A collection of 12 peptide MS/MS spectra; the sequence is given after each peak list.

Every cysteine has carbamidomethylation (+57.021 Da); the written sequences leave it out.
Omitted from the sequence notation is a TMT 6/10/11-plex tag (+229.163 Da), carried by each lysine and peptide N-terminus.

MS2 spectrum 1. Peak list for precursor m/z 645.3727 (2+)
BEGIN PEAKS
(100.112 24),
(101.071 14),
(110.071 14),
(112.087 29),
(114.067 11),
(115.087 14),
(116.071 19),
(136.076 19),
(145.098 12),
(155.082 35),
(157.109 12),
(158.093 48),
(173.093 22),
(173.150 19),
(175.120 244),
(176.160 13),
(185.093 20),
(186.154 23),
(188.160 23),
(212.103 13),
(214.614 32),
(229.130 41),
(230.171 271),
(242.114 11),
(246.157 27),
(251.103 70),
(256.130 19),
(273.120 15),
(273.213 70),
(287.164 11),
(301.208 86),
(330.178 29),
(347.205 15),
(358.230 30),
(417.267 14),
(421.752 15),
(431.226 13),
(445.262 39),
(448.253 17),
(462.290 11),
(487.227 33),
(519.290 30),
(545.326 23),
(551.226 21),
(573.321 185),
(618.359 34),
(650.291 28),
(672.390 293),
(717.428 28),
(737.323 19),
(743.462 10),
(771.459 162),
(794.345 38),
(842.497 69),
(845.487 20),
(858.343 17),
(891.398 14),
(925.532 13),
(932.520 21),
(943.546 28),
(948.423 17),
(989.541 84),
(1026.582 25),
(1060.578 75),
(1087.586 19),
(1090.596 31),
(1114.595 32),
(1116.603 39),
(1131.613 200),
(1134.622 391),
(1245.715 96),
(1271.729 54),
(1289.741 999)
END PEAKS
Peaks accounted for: y1 (175.120), y2 (246.157), y3 (347.205), y4 (448.253), y5 (519.290), y6 (618.359), y7 (717.428), y8 (845.487), y9 (932.520), y10 (989.541), b1 (301.208), b2 (358.230), b3 (445.262), b4 (573.321), b5 (672.390), b6 (771.459), b7 (842.497), b8 (943.546), y1-H2O (157.109), y1-NH3 (158.093), y2-NH3 (229.130), y3-NH3 (330.178), y4-NH3 (431.226), b8-H2O (925.532), b9-H2O (1026.582), a1 (273.213), a3 (417.267), a4 (545.326), a6 (743.462), parent (1289.741), GSQ internal (273.120), immonium Q (101.071), immonium R-NH3 (112.087), tag ion (230.171)
ID: AGSQVVATTAR
Chance of being right: 0.99
Runners-up: -
Modified residues: only the fixed ones | Elemental formula: C51[13C]4H97N16[15N]O18 | Bond coverage: 10 of 10

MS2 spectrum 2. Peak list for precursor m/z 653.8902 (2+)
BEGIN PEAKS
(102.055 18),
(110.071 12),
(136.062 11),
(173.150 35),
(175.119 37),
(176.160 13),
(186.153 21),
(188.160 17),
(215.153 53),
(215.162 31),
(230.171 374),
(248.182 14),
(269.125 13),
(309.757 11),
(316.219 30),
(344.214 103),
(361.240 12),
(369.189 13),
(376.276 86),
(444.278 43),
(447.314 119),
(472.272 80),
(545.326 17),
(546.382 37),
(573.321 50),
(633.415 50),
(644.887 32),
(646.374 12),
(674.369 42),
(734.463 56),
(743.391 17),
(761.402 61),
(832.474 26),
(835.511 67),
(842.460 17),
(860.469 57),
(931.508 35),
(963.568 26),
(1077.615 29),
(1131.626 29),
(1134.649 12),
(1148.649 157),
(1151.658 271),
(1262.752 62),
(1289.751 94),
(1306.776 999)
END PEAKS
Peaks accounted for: y1 (376.276), y2 (447.314), y3 (546.382), y4 (633.415), y5 (734.463), y6 (835.511), y7 (963.568), b1 (344.214), b2 (472.272), b3 (573.321), b4 (674.369), b5 (761.402), b6 (860.469), b7 (931.508), b5-H2O (743.391), b6-H2O (842.460), a1 (316.219), a2 (444.278), a3 (545.326), a4 (646.374), a6 (832.474), parent-H2O^2 (644.887), parent (1306.776), tag ion (230.171)
ID: NQTTSVAK
Chance of being right: 0.99
Runners-up: -
Modified residues: only the fixed ones | Elemental formula: C50[13C]8H101N13[15N]2O18 | Bond coverage: 7 of 7

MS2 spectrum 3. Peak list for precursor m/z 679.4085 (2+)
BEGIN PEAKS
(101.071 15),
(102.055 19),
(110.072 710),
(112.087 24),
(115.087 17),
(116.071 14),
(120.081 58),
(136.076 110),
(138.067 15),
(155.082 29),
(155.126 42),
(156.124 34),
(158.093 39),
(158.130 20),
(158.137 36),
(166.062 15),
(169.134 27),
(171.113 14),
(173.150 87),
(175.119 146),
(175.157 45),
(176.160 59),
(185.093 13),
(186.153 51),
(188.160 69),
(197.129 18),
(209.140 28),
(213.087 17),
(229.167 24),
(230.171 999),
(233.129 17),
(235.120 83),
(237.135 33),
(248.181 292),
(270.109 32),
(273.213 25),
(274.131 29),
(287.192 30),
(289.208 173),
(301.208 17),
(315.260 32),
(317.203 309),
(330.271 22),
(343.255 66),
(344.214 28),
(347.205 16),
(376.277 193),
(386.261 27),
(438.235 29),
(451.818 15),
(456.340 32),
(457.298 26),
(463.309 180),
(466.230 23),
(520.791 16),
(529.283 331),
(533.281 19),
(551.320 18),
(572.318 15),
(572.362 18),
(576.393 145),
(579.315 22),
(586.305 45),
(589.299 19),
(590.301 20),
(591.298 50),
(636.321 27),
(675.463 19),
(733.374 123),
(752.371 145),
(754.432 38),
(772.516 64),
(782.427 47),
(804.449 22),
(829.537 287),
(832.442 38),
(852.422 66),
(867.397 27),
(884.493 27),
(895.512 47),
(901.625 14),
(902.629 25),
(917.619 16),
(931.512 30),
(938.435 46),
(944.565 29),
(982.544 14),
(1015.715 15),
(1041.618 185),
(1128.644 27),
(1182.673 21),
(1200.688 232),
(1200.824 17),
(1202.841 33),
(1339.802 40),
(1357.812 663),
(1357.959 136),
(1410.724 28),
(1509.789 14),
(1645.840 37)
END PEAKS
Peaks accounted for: y1 (376.277), y2 (463.309), y3 (576.393), y4 (675.463), y5 (772.516), y6 (829.537), y7 (944.565), y8 (1041.618), b1 (317.203), b3 (529.283), b4 (586.305), b6 (782.427), b7 (895.512), b8 (982.544), a1 (289.208), a2 (386.261), a6 (754.432), parent (1357.812), PDG internal (270.109), PDGPV internal (466.230), PDGPVL internal (579.315), tag ion (230.171)
ID: SPDGPVLSK
Chance of being right: 0.99
Runners-up: -
Modified residues: only the fixed ones | Elemental formula: C55[13C]8H106N12[15N]2O18 | Bond coverage: 8 of 8

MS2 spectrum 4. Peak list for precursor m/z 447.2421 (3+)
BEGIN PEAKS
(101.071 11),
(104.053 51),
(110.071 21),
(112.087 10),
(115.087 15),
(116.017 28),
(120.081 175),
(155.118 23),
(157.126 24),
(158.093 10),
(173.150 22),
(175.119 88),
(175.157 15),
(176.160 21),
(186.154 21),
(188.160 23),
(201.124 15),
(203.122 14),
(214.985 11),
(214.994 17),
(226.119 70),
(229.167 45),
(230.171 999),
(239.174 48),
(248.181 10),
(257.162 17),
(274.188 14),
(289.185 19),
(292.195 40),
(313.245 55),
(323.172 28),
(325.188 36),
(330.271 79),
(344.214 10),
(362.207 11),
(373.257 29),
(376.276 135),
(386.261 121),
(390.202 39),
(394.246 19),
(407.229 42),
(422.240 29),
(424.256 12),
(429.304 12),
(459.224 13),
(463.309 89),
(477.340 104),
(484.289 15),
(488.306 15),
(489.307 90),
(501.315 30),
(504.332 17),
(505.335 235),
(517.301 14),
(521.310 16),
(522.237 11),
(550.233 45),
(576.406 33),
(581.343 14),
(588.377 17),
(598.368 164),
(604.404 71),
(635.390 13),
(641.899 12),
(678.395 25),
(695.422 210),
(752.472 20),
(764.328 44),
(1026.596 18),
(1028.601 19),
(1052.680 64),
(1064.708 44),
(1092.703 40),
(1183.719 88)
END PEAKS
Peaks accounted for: y1 (376.276), y2 (463.309), b1 (390.202), b2 (550.233), b4 (764.328), a1 (362.207), a2 (522.237), tag ion (230.171)
ID: CCVDLSK
Chance of being right: 0.90
Runners-up: -
Modified residues: only the fixed ones | Elemental formula: C50[13C]8H100N12[15N]2O17S2 | Bond coverage: 5 of 6

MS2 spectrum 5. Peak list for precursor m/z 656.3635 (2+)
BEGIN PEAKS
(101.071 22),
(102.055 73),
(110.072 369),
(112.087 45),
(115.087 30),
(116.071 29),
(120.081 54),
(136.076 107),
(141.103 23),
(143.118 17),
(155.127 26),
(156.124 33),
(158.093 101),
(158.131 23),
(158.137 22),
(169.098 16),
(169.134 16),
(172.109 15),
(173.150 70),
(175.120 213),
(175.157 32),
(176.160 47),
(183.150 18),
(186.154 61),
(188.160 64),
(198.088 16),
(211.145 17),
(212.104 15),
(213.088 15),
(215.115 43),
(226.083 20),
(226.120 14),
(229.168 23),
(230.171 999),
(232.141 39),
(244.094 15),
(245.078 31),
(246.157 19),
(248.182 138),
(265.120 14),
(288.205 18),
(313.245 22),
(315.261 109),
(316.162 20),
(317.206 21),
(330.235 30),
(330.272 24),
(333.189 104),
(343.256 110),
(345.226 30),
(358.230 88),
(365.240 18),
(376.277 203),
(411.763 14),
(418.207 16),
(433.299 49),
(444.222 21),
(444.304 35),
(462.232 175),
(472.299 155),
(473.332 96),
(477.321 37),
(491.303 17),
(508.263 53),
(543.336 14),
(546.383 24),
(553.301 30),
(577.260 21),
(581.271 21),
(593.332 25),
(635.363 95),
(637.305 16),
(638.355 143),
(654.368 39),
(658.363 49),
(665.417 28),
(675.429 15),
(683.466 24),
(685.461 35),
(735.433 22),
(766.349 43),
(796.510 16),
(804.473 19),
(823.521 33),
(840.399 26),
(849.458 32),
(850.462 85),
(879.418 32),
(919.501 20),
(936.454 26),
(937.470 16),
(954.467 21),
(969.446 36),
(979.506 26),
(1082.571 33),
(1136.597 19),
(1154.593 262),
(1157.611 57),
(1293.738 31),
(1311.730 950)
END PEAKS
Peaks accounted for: y1 (376.277), y2 (433.299), y3 (546.383), y4 (675.429), y5 (804.473), y6 (919.501), b2 (508.263), b3 (637.305), b4 (766.349), b6 (936.454), a1 (365.240), parent (1311.730), immonium E (102.055), immonium Y (136.076), tag ion (230.171)
ID: YDEELGK
Chance of being right: 0.90
Runners-up: -
Modified residues: only the fixed ones | Elemental formula: C53[13C]8H96N10[15N]2O19 | Bond coverage: 6 of 6

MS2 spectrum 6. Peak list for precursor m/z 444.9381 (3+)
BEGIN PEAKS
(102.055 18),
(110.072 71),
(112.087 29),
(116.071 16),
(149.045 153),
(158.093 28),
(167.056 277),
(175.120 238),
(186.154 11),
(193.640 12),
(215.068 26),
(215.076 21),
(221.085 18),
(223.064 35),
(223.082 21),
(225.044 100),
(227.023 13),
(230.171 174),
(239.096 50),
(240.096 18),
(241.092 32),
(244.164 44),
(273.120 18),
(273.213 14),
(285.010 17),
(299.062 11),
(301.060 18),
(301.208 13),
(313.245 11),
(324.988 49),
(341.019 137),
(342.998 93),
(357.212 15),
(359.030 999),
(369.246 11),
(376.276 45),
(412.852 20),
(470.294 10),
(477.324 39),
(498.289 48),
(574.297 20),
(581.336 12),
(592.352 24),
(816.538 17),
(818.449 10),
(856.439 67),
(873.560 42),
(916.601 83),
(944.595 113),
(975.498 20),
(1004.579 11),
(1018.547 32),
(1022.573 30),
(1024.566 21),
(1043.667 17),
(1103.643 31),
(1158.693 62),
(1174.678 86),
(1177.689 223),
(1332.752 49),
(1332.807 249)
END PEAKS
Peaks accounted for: y1 (175.120), y6 (574.297), b1 (301.208), b4 (816.538), b5 (873.560), b6 (944.595), b7 (1043.667), b8 (1158.693), y1-NH3 (158.093), y2-NH3 (273.120), a1 (273.213), a6 (916.601), parent (1332.807), immonium R-NH3 (112.087), tag ion (230.171)
ID: AKTGGAVDR
Chance of being right: 0.90
Runners-up: -
Modified residues: only the fixed ones | Elemental formula: C51[13C]8H103N15[15N]2O17 | Bond coverage: 7 of 8

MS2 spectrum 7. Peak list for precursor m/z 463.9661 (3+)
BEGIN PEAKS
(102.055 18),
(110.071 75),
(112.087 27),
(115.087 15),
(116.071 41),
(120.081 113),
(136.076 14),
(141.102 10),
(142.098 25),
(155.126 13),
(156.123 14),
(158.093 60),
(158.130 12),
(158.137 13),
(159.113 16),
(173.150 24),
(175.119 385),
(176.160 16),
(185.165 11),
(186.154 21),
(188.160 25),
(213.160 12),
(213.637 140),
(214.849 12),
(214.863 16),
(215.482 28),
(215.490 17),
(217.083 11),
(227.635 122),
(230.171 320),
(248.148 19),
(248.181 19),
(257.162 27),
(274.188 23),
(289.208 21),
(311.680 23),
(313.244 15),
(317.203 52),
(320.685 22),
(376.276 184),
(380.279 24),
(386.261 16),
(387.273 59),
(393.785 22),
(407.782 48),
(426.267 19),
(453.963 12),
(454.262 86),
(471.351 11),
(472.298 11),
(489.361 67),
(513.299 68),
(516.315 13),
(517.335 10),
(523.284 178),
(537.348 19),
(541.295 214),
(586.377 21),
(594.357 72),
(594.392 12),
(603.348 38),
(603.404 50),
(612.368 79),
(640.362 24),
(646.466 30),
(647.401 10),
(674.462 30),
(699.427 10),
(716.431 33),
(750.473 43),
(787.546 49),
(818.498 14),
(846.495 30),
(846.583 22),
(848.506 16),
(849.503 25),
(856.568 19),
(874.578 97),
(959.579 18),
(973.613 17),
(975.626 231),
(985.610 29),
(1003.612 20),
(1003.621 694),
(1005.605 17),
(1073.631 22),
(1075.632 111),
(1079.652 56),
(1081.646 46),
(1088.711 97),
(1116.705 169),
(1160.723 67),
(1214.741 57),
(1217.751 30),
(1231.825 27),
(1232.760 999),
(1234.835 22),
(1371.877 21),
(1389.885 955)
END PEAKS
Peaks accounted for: y1 (175.119), y2 (274.188), y3 (387.273), y4 (516.315), y5 (603.348), y6 (716.431), y7^2 (537.348), b1 (317.203), b2 (674.462), b3 (787.546), b4 (874.578), b5 (1003.621), b6 (1116.705), y1-NH3 (158.093), y2-NH3 (257.162), b4-H2O (856.568), b5-H2O (985.610), a1 (289.208), a2 (646.466), a4 (846.583), a5 (975.626), a6 (1088.711), parent (1389.885), immonium E (102.055), immonium R-NH3 (112.087), tag ion (230.171)
ID: SKLSEIVR
Chance of being right: 0.99
Runners-up: -
Modified residues: only the fixed ones | Elemental formula: C56[13C]8H114N14[15N]2O17 | Bond coverage: 7 of 7

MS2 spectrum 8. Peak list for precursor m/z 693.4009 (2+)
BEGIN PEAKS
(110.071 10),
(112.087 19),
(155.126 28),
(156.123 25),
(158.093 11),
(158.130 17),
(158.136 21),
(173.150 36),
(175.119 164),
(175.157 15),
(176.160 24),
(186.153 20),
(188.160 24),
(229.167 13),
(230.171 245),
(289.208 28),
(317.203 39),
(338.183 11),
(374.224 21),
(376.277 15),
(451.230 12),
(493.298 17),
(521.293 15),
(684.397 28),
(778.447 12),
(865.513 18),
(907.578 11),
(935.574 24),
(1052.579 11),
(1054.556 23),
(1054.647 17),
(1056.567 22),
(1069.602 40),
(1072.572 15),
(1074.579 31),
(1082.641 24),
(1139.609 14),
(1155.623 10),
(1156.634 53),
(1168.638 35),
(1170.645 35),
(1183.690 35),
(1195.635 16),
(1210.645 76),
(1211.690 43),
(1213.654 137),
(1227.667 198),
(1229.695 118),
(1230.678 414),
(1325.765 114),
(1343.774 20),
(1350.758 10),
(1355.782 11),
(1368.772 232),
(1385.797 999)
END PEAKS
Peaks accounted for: y1 (175.119), y3 (451.230), y5 (865.513), y7 (1069.602), b1 (317.203), b2 (374.224), b3 (521.293), b5 (935.574), b6 (1082.641), b7 (1211.690), y1-NH3 (158.093), y7-NH3 (1052.579), a1 (289.208), a3 (493.298), a5 (907.578), a6 (1054.647), a7 (1183.690), parent-H2O^2 (684.397), parent (1385.797), immonium R-NH3 (112.087), tag ion (230.171)
ID: SGFGKFER
Chance of being right: 0.90
Runners-up: -
Modified residues: only the fixed ones | Elemental formula: C58[13C]8H102N14[15N]2O16 | Bond coverage: 6 of 7

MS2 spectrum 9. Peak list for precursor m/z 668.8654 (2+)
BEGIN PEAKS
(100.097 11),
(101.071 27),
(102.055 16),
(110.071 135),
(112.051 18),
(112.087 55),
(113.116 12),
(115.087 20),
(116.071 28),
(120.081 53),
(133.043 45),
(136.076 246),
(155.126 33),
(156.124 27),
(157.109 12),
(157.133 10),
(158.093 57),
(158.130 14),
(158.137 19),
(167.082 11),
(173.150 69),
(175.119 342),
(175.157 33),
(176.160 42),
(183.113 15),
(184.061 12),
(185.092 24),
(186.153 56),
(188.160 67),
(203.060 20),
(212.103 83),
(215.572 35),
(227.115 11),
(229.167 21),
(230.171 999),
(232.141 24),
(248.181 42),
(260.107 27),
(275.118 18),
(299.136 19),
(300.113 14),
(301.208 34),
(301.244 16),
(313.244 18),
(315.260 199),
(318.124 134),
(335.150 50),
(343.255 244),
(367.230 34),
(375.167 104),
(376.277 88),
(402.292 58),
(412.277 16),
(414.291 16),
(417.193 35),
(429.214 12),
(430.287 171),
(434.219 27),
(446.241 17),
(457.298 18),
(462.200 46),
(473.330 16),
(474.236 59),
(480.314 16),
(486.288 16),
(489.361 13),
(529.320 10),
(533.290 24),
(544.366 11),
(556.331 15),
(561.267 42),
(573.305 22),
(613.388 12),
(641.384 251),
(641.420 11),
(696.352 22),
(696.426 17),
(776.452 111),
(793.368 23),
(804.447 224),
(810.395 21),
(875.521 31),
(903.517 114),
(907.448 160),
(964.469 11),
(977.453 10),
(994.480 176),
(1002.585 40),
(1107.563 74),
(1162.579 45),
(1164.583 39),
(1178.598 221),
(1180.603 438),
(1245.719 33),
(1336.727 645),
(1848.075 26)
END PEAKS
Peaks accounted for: y1 (175.119), y2 (335.150), y3 (434.219), y4 (533.290), y5 (696.352), y6 (810.395), y7 (907.448), y8 (994.480), b1 (343.255), b2 (430.287), b4 (641.384), b5 (804.447), b6 (903.517), b7 (1002.585), y1-H2O (157.109), y1-NH3 (158.093), y2-NH3 (318.124), y3-NH3 (417.193), y6-NH3 (793.368), y8-NH3 (977.453), b2-H2O (412.277), a1 (315.260), a2 (402.292), a4 (613.388), a5 (776.452), a6 (875.521), parent (1336.727), SPN internal (299.136), PNY internal (375.167), SPNY internal (462.200), PNYV internal (474.236), PNYVV internal (573.305), immonium R-NH3 (112.087), immonium C(cam) (133.043), immonium Y (136.076), tag ion (230.171)
ID: LSPNYVVCR
Chance of being right: 0.99
Runners-up: -
Modified residues: only the fixed ones | Elemental formula: C56[13C]4H98N15[15N]O16S | Bond coverage: 8 of 8

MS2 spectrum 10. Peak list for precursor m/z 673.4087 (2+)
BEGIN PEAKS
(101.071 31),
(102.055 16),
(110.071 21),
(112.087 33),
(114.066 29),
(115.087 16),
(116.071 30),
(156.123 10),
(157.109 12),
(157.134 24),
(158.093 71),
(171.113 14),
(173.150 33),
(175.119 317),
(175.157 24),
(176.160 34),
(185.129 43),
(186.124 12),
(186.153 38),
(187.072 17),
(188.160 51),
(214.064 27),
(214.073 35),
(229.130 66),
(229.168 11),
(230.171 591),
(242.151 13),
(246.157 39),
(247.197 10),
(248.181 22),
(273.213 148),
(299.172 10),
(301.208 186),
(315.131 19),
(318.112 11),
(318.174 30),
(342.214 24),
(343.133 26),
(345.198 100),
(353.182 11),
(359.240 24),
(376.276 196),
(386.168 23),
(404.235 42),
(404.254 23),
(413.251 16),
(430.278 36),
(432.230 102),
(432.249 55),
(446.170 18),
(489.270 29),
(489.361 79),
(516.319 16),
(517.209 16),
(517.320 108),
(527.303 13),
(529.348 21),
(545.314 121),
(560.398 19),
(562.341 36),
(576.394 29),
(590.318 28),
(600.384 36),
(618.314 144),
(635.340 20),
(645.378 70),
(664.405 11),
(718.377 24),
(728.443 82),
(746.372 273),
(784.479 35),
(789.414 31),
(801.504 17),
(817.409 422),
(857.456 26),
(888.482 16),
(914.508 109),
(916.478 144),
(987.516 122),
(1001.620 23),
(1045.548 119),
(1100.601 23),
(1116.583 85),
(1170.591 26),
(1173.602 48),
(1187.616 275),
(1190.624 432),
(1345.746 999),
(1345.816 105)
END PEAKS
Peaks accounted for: y1 (376.276), y2 (489.361), y3 (576.394), y5 (801.504), y7 (1001.620), b1 (345.198), b2 (432.230), b3 (545.314), b6 (857.456), y5-NH3 (784.479), b3-H2O (527.303), a2 (404.235), a3 (517.320), parent-H2O^2 (664.405), parent (1345.816), immonium Q (101.071), tag ion (230.171)
ID: DSLQPSIK
Chance of being right: 0.90
Runners-up: -
Modified residues: only the fixed ones | Elemental formula: C54[13C]8H106N12[15N]2O18 | Bond coverage: 6 of 7

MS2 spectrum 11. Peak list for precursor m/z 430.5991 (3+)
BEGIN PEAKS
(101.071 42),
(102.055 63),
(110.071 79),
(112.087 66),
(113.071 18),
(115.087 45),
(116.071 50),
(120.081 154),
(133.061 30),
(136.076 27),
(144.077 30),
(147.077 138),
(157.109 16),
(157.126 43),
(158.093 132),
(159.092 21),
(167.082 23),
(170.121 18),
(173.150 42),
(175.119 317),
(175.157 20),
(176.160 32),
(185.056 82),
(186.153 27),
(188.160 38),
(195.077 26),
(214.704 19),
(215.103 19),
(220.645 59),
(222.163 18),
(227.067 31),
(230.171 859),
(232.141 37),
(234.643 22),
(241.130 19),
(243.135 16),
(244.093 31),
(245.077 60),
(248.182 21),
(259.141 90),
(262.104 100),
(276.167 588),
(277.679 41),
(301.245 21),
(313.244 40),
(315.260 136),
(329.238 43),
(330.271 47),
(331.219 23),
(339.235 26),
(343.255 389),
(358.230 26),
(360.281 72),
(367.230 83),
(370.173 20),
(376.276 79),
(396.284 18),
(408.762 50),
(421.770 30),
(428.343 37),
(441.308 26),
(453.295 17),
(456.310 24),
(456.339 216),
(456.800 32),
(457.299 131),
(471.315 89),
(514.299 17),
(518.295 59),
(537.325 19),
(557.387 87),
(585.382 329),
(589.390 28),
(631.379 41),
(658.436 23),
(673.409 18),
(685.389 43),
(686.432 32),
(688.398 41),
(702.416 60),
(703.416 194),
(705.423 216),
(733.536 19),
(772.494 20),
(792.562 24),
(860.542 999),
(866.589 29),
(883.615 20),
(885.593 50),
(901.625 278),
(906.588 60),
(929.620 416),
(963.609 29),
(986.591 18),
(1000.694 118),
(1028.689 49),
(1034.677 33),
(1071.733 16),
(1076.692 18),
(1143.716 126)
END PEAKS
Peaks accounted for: y1 (147.077), y2 (262.104), b1 (343.255), b2 (471.315), b4 (929.620), b5 (1028.689), b6 (1143.716), y2-H2O (244.093), y2-NH3 (245.077), b4-H2O^2 (456.310), b4-NH3^2 (456.800), a1 (315.260), a4 (901.625), a5 (1000.694), immonium Q (101.071), tag ion (230.171)
ID: IQTKVDQ
Chance of being right: 0.90
Runners-up: -
Modified residues: only the fixed ones | Elemental formula: C51[13C]8H102N12[15N]2O17 | Bond coverage: 5 of 6

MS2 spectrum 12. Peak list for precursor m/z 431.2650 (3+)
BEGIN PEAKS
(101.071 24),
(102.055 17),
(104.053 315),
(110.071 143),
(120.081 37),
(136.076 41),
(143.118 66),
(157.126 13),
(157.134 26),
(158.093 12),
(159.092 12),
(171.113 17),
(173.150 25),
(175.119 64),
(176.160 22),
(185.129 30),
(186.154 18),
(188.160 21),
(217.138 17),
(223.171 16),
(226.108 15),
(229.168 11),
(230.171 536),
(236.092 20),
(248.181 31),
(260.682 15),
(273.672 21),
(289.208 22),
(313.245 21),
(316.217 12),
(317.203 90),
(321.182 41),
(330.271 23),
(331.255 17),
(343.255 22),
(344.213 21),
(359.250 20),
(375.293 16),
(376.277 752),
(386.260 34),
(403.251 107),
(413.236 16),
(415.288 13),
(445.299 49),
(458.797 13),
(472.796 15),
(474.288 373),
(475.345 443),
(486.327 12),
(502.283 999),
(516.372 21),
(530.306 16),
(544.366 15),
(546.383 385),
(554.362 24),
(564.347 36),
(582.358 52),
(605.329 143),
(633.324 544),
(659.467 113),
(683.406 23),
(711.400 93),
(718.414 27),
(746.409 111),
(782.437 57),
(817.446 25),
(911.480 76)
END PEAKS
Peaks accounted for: y1 (376.277), y2 (475.345), y3 (546.383), y4 (659.467), b1 (317.203), b3 (502.283), b4 (633.324), b5 (746.409), b6 (817.446), y1-NH3 (359.250), b2-H2O (413.236), a1 (289.208), a2 (403.251), a3 (474.288), a4 (605.329), a5 (718.414), AV-CO internal (143.118), LA-CO internal (157.134), AV internal (171.113), LA internal (185.129), immonium M (104.053), tag ion (230.171)
ID: SNAMLAVK
Chance of being right: 0.99
Runners-up: -
Modified residues: only the fixed ones | Elemental formula: C51[13C]8H104N12[15N]2O15S | Bond coverage: 6 of 7

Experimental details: Sample species: Homo sapiens. Protease: trypsin. Spectrometer: Q Exactive HF-X. Fragment m/z values are singly charged equivalents where a charge could be assigned, and as recorded otherwise.